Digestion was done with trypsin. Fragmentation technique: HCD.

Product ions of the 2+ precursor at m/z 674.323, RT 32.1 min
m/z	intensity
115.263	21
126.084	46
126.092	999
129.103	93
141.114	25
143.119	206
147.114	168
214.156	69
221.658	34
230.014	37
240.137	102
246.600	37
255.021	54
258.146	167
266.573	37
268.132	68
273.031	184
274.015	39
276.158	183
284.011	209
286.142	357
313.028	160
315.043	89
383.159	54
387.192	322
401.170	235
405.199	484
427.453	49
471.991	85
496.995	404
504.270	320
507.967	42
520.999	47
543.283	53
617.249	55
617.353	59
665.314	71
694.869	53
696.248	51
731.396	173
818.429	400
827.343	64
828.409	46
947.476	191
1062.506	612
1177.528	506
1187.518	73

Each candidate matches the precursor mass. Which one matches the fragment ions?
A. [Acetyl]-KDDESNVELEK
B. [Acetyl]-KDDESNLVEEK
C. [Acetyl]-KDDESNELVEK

Answer: B
Ion matches (b and y): 11 for A, 13 for B and 11 for C.

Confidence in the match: 0.99
Fragment matches: 129.103 (y1-H2O+) | 143.119 (a1+) | 147.114 (y1+) | 258.146 (a2+) | 268.132 (b2-H2O+) | 276.158 (y2+) | 286.142 (b2+) | 383.159 (b3-H2O+) | 387.192 (y3-H2O+) | 401.170 (b3+) | 405.199 (y3+) | 504.270 (y4+) | 617.249 (b5+) | 617.353 (y5+) | 665.314 (parent-H2O++) | 731.396 (y6+) | 818.429 (y7+) | 827.343 (b7-NH3+) | 947.476 (y8+) | 1062.506 (y9+) | 1177.528 (y10+)